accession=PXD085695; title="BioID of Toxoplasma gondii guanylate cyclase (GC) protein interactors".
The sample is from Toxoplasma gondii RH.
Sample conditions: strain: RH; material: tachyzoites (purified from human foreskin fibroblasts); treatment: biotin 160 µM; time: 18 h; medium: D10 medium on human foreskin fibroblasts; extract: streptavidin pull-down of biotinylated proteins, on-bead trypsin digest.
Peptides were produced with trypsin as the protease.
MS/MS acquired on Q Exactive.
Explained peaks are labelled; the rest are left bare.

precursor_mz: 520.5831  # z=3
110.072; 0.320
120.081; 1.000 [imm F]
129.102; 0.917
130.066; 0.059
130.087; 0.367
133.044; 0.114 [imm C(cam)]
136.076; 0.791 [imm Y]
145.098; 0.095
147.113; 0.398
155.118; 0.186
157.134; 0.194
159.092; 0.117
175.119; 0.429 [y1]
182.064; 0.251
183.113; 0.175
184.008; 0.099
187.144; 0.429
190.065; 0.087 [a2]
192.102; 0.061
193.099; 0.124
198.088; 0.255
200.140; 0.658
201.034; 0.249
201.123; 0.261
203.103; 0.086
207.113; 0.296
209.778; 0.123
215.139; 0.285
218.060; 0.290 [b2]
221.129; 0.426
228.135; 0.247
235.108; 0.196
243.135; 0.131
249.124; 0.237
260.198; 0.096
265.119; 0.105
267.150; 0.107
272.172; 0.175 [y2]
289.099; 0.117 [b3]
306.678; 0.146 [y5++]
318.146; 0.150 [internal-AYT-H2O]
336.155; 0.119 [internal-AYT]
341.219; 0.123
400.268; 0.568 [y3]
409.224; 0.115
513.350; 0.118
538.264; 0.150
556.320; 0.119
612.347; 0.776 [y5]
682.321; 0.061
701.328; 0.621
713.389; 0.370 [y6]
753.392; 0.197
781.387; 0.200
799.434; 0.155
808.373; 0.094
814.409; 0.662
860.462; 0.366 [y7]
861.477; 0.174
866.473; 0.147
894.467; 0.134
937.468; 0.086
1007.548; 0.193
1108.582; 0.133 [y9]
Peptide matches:
#1 GC(cam)AYTFFTPDKPR, 99%
Modifications: carbamidomethylation on C2
Calculated mass: 1558.7238 Da
Mass error: +2.3 ppm
Backbone bonds with an ion: 9 of 12
Source protein: RNA helicase (BN1205_060670, B9PVZ6)
Residues the ladder does not order: G1-C2, T5-F6, P9-D10